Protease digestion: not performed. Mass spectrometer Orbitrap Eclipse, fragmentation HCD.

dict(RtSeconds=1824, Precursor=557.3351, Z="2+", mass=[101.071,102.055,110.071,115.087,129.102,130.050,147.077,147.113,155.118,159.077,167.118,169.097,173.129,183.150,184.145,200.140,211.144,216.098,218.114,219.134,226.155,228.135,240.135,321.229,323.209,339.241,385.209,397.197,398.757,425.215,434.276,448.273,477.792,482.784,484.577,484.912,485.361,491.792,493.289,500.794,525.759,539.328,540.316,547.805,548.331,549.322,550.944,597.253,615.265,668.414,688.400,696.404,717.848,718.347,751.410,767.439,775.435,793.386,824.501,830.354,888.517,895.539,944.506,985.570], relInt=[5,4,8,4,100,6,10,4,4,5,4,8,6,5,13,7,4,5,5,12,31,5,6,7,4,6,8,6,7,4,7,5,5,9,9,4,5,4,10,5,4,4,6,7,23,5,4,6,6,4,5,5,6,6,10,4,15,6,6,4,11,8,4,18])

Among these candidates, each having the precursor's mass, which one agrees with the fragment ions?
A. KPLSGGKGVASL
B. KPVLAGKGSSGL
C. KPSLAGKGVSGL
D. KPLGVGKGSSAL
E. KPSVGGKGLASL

Answer: A, KPLSGGKGVASL.

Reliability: 0.99
Peak labels:
b_2 226.155
prec-H2O++ 548.331
y_11 985.570
y_9 775.435
y_2 219.134
y_10 888.517
y_11++ 493.289
b_11-H2O++ 482.784
b_10 895.539
b_3-H2O 321.229
b_9 824.501
b_3 339.241
b_6 540.316
b_10++ 448.273
y_8 688.400
int GVA 228.135
b_11++ 491.792
b_7 668.414